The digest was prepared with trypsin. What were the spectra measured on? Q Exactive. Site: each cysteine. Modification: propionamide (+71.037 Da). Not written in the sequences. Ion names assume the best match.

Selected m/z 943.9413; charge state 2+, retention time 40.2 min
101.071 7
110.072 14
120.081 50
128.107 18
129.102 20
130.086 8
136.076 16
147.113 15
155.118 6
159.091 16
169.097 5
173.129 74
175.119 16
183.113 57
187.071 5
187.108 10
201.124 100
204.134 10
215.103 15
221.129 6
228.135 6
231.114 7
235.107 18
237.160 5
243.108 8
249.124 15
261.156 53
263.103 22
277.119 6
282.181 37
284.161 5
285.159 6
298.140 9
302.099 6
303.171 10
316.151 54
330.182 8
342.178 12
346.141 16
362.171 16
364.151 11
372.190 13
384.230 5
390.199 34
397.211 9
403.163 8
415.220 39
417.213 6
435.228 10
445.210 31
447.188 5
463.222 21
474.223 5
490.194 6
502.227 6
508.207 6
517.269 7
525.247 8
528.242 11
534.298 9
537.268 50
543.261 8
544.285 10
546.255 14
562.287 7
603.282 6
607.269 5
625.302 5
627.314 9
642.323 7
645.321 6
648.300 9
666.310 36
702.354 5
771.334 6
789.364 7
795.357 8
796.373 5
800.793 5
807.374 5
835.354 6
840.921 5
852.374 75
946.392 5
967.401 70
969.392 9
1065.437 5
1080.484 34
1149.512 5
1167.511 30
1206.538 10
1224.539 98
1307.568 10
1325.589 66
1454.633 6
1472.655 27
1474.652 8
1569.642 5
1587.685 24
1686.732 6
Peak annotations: y1 at 147.113, y2 at 204.134, y3 at 261.156, y4 at 390.199, y5 at 537.268, y6 at 666.310, y7 at 795.357, y8 at 852.374, y9 at 967.401, y10 at 1080.484, y11 at 1167.511, y12 at 1224.539, y13 at 1325.589, y14 at 1472.655, y15 at 1587.685, b2 at 201.124, b4 at 415.220, b5 at 562.287, y1-H2O at 129.102, y1-NH3 at 130.086, y2-NH3 at 187.108, y4-H2O at 372.190, y6-H2O at 648.300, y8-NH3 at 835.354, y11-H2O at 1149.512, y12-H2O at 1206.538, y13-H2O at 1307.568, y14-H2O at 1454.633, b2-H2O at 183.113, b3-H2O at 282.181, b4-H2O at 397.211, b6-H2O at 645.321, a2 at 173.129, int GE at 187.071, int VD at 215.103, int FT-CO at 221.129, int FT-H2O at 231.114, int DF-CO at 235.107, int FT at 249.124, int DF at 263.103, int EF at 277.119, int TVD-H2O at 298.140, int DGE at 302.099, int TVD at 316.151, int DFT-H2O at 346.141, int VDF at 362.171, int DFT at 364.151, int TVDF at 463.222, imm(F) at 120.081
Sequence: VTVDFTGSIDGEEFEGGK
Probability: 99%
Alternatives: n/a
Theoretical neutral mass: 1885.8582 Da
Precursor mass error: +5.2 ppm
Observed mass: 1885.868 Da
Order not fixed by the main ion series: V1-T2